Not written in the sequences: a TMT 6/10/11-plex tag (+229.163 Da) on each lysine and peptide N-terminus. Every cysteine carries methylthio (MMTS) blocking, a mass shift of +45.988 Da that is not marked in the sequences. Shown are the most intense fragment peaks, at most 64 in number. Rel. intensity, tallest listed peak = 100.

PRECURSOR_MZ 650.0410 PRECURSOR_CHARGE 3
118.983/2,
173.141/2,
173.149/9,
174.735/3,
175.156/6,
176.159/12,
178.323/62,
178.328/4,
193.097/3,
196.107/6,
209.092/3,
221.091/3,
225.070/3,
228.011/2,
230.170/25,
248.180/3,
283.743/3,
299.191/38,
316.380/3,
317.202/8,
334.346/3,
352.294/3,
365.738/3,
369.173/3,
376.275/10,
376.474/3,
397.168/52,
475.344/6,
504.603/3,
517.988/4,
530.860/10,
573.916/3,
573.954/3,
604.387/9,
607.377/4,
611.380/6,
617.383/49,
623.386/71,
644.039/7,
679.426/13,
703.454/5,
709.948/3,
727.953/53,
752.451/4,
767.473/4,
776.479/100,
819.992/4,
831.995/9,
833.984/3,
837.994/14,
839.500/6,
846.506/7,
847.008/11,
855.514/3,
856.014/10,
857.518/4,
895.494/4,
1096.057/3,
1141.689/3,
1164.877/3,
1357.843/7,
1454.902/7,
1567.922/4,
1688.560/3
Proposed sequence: S[Phospho]PPPAEKVEVK (confident)
Modifications: phosphorylation on S1
Explained intensity: 50%
Bonds covered: 8 of 10
Peak identities:
ion	m/z
y10^2	776.479
y9^2	727.953
b1	397.168
parent-H3PO4^3	617.383
cleaved tag	230.170
y8^2	679.426
y5^2	530.860
y1	376.275
y3	604.387
parent-H2O^3	644.039
y9	1454.902
y8	1357.843
y2	475.344
y4	703.454
y10-H2O^2	767.473
int. PPAEK	752.451
y10^3	517.988
a1	369.173

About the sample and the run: Species: Mus musculus. Enzymatic digestion was performed using trypsin. Data were collected on Orbitrap Fusion Lumos.